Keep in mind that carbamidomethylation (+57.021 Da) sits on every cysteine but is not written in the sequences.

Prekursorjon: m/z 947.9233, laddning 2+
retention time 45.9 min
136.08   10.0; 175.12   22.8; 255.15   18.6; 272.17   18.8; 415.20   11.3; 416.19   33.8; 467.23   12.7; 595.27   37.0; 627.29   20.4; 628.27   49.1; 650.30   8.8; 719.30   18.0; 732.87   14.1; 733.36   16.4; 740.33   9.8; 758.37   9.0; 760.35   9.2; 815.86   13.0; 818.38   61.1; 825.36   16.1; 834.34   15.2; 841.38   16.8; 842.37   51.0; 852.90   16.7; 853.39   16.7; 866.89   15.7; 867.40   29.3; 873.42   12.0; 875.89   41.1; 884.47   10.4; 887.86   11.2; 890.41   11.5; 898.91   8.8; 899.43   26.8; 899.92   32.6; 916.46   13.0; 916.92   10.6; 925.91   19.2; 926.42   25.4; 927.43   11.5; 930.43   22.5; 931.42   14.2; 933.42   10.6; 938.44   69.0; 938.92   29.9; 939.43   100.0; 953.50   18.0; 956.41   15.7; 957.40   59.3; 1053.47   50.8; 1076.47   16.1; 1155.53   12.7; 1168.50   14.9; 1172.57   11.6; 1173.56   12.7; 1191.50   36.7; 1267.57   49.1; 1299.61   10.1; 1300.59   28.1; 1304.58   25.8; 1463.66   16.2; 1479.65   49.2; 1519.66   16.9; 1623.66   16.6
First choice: SGN(deam)RPDVDDITEYCPR
How sure: 99%
Modified residues: deamidation on N3 | Chemical formula: C77H119N23O31S | Theoretical neutral mass: 1893.8163 Da | Precursor mass error: +8.3 ppm | Matched intensity: 50% | Species: Homo sapiens | Measured neutral mass: 1893.832 Da | Residues whose order the peaks leave open: S1-G2, P5-D6, T11-E12, Y13-C14
Peak assignments:
ion	m/z
y7	938.44
y13^2	818.38
b9	957.40
b8	842.37
y8	1053.47
y12	1479.65
y10	1267.57
b6	628.27
y14^2	875.89
y4	595.27
b4	416.19
precursor-H2O^2	938.92
y14-H2O^2 13C	867.40
y1	175.12
y2	272.17
y2-NH3	255.15
b14	1623.66
y6	825.36
y14-H2O^2	866.89
y9	1168.50
immonium Y	136.08
y12^2	740.33

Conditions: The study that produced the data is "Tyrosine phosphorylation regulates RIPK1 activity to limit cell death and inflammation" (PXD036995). Taxon: Homo sapiens. Recorded for this sample: strain: HEK293T; material: cells; genotype: overexpression of Flag-tagged human RIPK1; treatment: anti-Flag pull-down of Flag-RIPK1; extract: anti-Flag immunoprecipitate, in-gel tryptic digest. Digestion enzyme: trypsin. Fragment spectra were generated by HCD and measured on Orbitrap Fusion.